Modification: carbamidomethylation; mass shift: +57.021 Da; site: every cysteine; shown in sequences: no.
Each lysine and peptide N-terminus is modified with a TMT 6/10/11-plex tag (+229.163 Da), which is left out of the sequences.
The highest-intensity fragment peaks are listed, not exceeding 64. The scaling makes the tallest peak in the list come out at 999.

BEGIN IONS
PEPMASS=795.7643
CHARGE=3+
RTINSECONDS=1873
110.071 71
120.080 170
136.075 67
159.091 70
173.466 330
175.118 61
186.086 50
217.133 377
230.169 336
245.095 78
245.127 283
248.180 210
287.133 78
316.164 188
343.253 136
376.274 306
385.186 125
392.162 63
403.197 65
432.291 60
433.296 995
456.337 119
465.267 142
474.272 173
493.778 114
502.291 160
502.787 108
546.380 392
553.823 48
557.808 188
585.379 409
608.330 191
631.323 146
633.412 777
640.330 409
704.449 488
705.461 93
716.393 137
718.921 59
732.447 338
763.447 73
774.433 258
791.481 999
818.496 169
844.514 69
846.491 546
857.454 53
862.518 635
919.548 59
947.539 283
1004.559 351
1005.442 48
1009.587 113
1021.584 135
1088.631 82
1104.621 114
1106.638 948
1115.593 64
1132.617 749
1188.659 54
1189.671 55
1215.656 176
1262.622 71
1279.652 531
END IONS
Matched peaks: 120.080 -> Imm-F | 186.086 -> int GQ | 217.133 -> int PF-CO | 230.169 -> intact tag | 245.095 -> int M[Oxidation]P | 245.127 -> int PF | 287.133 -> int TGQ | 316.164 -> int PFA | 343.253 -> b1 | 376.274 -> y1 | 392.162 -> int M[Oxidation]PF | 403.197 -> int PFAS | 433.296 -> y2 | 456.337 -> b2 | 546.380 -> y3 | 553.823 -> y9²⁺ | 585.379 -> b3 | 633.412 -> y4 | 704.449 -> y5 | 732.447 -> b4 | 774.433 -> parent-CH4SO³⁺ | 791.481 -> y6 | 818.496 -> a5 | 844.514 -> y7-H2O | 846.491 -> b5 | 862.518 -> y7 | 919.548 -> a6 | 947.539 -> b6 | 1004.559 -> b7 | 1009.587 -> y8 | 1088.631 -> y9-H2O | 1104.621 -> a8 | 1106.638 -> y9 | 1115.593 -> b8-NH3 | 1132.617 -> b8 | 1189.671 -> y10-CH4SO | 1215.656 -> b9-CH4SO | 1262.622 -> b9-NH3 | 1279.652 -> b9
Candidate: LLEFNTGQM[Oxidation]PFASASIGK
Conf.: 99%
Modified residues: oxidation on M9
Mass error: -4.4 ppm
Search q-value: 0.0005
Observed mass: 2384.271 Da
Residues the ladder does not order: none

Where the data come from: Origin (species): Thermochaetoides thermophila. Conditions of this sample: strain: CGMCC 3.17990; material: mycelium; medium: CCM medium; time: 3 days growth; temperature: 30, 50 and 55 °C mixed in one TMT set; fraction: 5. Digestion of the proteins employed trypsin. Peptides were fragmented with HCD and the spectra were recorded on Q Exactive Plus.